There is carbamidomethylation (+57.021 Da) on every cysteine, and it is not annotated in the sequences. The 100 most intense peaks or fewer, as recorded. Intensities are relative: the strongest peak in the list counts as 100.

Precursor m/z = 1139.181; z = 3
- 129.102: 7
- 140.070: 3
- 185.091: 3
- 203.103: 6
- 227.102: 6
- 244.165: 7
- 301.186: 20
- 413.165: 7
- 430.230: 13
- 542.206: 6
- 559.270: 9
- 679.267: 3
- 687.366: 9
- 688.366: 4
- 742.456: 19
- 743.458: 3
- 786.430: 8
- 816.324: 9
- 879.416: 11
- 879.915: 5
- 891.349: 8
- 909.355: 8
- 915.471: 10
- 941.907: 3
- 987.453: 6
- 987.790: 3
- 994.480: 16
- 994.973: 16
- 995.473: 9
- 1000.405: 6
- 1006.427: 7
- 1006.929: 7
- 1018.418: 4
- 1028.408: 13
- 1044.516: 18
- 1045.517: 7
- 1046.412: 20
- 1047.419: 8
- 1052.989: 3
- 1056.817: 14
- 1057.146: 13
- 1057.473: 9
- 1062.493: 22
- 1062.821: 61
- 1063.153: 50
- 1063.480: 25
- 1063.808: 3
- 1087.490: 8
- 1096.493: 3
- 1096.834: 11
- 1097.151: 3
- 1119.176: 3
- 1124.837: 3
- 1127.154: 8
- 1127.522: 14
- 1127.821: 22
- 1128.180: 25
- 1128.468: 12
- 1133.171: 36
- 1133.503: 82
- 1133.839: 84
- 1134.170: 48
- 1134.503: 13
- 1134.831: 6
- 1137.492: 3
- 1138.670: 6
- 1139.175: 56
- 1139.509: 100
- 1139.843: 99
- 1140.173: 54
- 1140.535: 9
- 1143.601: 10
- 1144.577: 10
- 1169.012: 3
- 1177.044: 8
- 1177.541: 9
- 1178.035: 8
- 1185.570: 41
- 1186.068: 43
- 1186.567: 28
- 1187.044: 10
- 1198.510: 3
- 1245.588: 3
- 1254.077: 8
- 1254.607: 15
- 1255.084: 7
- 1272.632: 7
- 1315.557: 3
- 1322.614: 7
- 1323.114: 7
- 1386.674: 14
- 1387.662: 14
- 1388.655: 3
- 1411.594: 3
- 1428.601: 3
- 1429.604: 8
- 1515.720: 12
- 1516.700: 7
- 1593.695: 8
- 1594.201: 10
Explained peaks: 244.165: y2 +PK, 301.186: y3 +G, 430.230: y4 +E, 559.270: y5 +E, 687.366: y6 +K, 786.430: y7 +V, 915.471: y8 +E, 1044.516: y9 +E, 1143.601: y10 +V, 1272.632: y11 +E, 1386.674: y12 +N, 1515.720: y13 +E, 879.416: y15 2+ +NK, 994.480: y17 2+ +TE, 1087.490: y19 2+ +AD, 1185.570: y21 2+ +PV, 1254.077: y22 2+ +H, 1322.614: y23 2+ +H, 1062.493: y28 3+, 909.355: b8, 1046.412: b9 +H, 1428.601: b13, 1315.557: b23 2+, 129.102: y1-H2O, 1254.607: y11-H2O, 1177.044: y21-NH3 2+, 1245.588: y22-NH3 2+, 891.349: b8-H2O, 1028.408: b9-H2O, 941.907: b17-H2O 2+, 1006.427: b18-H2O 2+, 1128.468: b20-NH3 2+, 203.103: a2, 1018.418: a9, 1133.171: precursor-H2O 3+, 1133.503: precursor-NH3 3+, 1139.175: precursor 3+, 227.102: internal PE, 413.165: internal PEGE, 542.206: internal PEGEE, 679.267: internal PEGEEH, 688.366: y6 iso1, 879.915: y15 2+ iso1, 994.973: y17 2+ iso1, 995.473: y17 2+ iso2, 1006.929: b18-H2O 2+ iso1, 1045.517: y9 iso1, 1047.419: b9 iso1, 1062.821: y28 3+ iso1, 1063.153: y28 3+ iso2, 1063.480: y28 3+ iso3, 1133.839: precursor-NH3 3+ iso1, 1134.170: precursor-NH3 3+ iso2, 1134.503: precursor-NH3 3+ iso3, 1139.509: precursor 3+ iso1, 1139.843: precursor 3+ iso2, 1140.173: precursor 3+ iso3, 1177.541: y21-NH3 2+ iso1, 1178.035: y21-NH3 2+ iso2, 1186.068: y21 2+ iso1, 1186.567: y21 2+ iso2, 1323.114: y23 2+ iso1
Top candidate: ETPEGEEHHPVADTENKENEVEEVKEEGPK
Probability: 0.99
Chemical formula: C142H219N39O59
Explained intensity: 81%
Bonds covered: 19 of 29
Protein match: SERPINE1 mRNA-binding protein 1 (SERBP1, Q8NC51)
Residues: 257-286
Protein's organism: Homo sapiens
Order taken from the database: E1-T2, P3-E7, P10-V11, A12-D13, T14-E15, N16-K17, P29-K30

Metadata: Sample species: Homo sapiens. Conditions of this sample: run type: fraction series; strain: HCCLM3; material: cells; health: hepatocellular carcinoma; method: Q Exactive, data-dependent LC-MS/MS. The data were collected using HCD fragmentation.